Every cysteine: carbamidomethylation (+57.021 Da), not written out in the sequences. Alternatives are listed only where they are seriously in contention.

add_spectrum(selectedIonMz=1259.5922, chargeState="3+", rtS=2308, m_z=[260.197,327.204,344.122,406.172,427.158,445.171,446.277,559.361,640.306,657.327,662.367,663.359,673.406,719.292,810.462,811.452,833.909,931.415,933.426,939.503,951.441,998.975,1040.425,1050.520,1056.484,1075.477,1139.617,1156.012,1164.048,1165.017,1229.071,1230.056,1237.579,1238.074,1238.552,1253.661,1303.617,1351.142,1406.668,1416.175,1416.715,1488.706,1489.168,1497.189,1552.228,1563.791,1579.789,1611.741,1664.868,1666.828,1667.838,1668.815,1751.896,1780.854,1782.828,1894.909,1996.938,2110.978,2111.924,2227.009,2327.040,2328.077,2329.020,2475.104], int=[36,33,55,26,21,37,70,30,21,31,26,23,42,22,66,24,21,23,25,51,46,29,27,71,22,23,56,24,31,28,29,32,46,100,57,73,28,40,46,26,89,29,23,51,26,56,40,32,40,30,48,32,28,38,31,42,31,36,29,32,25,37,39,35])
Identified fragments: 260.197 [y2] | 446.277 [y3] | 559.361 [y4] | 673.406 [y5] | 810.462 [y6] | 939.503 [y7] | 1139.617 [y9] | 1253.661 [y10] | 1416.715 [y11] | 1579.789 [y12] | 1666.828 [y13] | 833.909 [y13++] | 1780.854 [y14] | 1894.909 [y15] | 2110.978 [y17] | 2327.040 [y19] | 1164.048 [y19++] | 1237.579 [y20++] | 1351.142 [y22++] | 1782.828 [y29++] | 327.204 [b3] | 657.327 [b6] | 1303.617 [b11] | 1229.071 [y20-NH3++] | 1406.668 [y23-NH3++] | 1552.228 [y25-NH3++] | 640.306 [b6-NH3] | 931.415 [b8-NH3] | 344.122 [internal NND] | 406.172 [internal YQN] | 445.171 [internal NNDT] | 1238.074 [y20++ M+1] | 1667.838 [y13 M+1]
Rank 1: VINNDTQYQNIFTDDTNNSYYNSLEHNLWIK
Confidence: 99%
Modified residues: none | Formula: C167H242N44O57 | Precursor error: +4.2 ppm | Cleavages seen: 20 of 30 | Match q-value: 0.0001 | Neutral mass: 3775.755 Da | Order taken from the database: V1-I2, N4-T6, Q7-Q9, N10-I11, T13-D14, D15-T16, S23-L24, I30-K31

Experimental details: Recorded for this sample: organism: Plasmodium falciparum; strain: NF54; extract: streptavidin pull-down of biotinylated proteins; method: nanoLC-MS/MS Orbitrap Exploris 480 DDA positive mode. The proteins were cleaved with trypsin. The data were collected using HCD fragmentation.